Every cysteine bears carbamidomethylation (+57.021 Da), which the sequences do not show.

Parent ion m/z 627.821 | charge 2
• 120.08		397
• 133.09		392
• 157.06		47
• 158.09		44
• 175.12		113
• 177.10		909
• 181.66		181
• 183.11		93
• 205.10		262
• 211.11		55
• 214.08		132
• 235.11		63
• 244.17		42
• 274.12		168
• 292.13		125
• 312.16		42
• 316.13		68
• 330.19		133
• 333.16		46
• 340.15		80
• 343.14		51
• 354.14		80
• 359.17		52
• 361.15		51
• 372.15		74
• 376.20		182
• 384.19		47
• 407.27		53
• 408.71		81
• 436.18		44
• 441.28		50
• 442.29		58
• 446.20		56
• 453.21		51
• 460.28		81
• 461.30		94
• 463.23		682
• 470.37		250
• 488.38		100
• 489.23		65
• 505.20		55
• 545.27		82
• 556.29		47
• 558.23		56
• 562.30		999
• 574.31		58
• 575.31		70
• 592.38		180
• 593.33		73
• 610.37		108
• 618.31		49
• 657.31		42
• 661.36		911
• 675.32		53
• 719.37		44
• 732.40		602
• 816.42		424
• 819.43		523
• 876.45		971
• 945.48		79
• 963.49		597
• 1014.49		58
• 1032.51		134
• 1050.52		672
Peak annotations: 175.12: y1, 719.37: y6, 816.42: y7, 408.71: y7^2, 211.11: b2, 340.15: b3, 158.09: y1-NH3, 183.11: a2, 312.16: a3
Peptide candidates:
1. (-17.03)-QVEVPTEVSQR, 90%
Modifications: cyclisation to pyroglutamate on the N-terminus | Cleavages seen: 5 of 10 | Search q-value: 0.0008 | Protein: Possible exported protein (Rv0633c, P96923) | Protein's organism: Mycobacterium tuberculosis | Residues whose order the peaks leave open: Q1-V2, T6-Q10

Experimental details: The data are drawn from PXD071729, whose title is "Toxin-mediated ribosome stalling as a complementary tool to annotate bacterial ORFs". Species: Mycobacterium tuberculosis H37Rv. Enzymatic digestion was performed using trypsin. The experiment used Orbitrap Eclipse as its mass spectrometer.